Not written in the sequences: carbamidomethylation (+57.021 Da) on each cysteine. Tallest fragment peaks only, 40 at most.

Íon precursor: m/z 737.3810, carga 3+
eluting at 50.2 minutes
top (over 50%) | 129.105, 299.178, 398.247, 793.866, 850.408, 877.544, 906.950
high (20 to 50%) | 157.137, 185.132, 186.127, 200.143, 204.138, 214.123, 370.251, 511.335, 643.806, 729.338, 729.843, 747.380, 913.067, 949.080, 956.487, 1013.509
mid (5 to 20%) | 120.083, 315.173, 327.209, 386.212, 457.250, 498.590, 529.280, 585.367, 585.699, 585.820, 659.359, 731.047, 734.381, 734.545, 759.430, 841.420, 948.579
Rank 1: [+42.0106]-QQVLLEGDDLVRTVPDGWK - tentative, 40%; QQVLLEGDDLVRTVPDGWK[+42.0106] - speculative, 20%
The fragments leave the site open.
Neutral mass: 2209.121 Da
Fragment matches for the first candidate: 841.420: y15-H2O²⁺

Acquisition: Material from Homo sapiens was analysed. Peptides were fragmented with HCD.